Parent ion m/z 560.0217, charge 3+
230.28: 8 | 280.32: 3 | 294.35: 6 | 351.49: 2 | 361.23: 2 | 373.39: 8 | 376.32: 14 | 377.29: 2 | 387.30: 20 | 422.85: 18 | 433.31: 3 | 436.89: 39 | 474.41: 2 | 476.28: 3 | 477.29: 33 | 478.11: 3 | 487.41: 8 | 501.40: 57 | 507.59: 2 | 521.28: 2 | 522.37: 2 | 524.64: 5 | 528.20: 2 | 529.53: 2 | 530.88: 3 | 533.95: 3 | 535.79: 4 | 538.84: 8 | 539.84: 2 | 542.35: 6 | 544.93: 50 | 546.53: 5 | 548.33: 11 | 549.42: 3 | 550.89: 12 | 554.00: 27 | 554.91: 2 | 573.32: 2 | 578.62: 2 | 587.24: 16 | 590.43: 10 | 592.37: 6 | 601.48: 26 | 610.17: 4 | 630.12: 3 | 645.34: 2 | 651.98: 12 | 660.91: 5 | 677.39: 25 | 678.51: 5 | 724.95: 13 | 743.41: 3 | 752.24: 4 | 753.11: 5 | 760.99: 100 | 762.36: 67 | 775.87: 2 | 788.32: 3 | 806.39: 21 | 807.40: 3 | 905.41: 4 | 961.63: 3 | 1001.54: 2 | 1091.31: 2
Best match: [+229.1629]-K[+229.1629]WVESITK[+229.1629]
Probability correct: 99%
Calculated monoisotopic mass: 1677.0434 Da
Error: -0.1 ppm
Intensity explained: 52%
Cleavages seen: 7 of 7
Stretches of unproven order: none
Peak assignments:
376.32 y1
477.29 y2
590.43 y3
677.39 y4
806.39 y5
905.41 y6
546.53 y7++
587.24 b1
294.35 b1++
387.30 b2++
436.89 b3++
1001.54 b4
501.40 b4++
544.93 b5++
601.48 b6++
651.98 b7++
554.00 parent-H2O+++
377.29 y1 iso1
478.11 y2 iso1
678.51 y4 iso1
807.40 y5 iso1

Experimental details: Taxon: Mus musculus. The digest was prepared with trypsin. Fragmentation by CID. Fragment masses are of low resolution, good to about 0.5 m/z.